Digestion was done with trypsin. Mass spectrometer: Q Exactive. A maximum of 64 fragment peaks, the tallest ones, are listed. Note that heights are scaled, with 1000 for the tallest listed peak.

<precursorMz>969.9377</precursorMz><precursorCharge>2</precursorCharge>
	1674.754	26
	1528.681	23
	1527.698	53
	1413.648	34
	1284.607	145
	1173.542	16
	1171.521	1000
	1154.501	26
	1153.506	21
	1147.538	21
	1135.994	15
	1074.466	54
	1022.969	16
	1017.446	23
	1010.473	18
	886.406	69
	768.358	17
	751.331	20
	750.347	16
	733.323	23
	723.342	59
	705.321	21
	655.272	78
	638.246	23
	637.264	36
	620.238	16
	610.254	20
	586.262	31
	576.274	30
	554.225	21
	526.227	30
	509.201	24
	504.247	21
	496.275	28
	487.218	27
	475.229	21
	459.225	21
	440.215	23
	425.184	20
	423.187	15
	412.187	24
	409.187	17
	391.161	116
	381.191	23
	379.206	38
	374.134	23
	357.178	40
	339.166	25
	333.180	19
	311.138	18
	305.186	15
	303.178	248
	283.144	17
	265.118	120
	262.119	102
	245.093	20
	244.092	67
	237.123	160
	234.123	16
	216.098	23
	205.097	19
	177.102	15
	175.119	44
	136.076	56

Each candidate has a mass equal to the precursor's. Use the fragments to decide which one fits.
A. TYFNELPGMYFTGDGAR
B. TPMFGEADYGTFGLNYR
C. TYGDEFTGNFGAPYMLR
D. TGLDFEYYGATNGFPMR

Answer: A
The matched b and y ions number 19 for A, 1 for B, 3 for C and 1 for D.

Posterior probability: 99%
Annotation:
1171.52 y11+
303.18 y3+
237.12 a2+
1284.61 y12+
265.12 b2+
391.16 internal-FNE
655.27 b5+
886.41 y8+
244.09 internal-NE
723.34 y7+
136.08 immonium Y
1074.47 y10+
1527.70 y14+
175.12 y1+
357.18 internal-NEL
637.26 b5-H2O+
1413.65 y13+
586.26 y11++
526.23 b4+
576.27 y6+
1154.50 y11-NH3+
1674.75 y15+
339.17 internal-NEL-H2O
412.19 b3+
509.20 b4-NH3+
638.25 b5-NH3+
216.10 internal-NE-CO
1017.45 y9+
504.25 internal-FNEL
1153.51 y11-H2O+
475.23 y5+
554.23 internal-YFNE
425.18 internal-YFN
751.33 b6-NH3+
311.14 internal-YF
283.14 internal-YF-CO
768.36 b6+
750.35 b6-H2O+
Looks chimeric with: GFGFIVQDGGGEDVFVHHSAINMDGFR (3+), giving b2+ 205.10, b3+ 262.12, y3+ 379.21, b4+ 409.19, y9+ 1010.47, y10+ 1147.54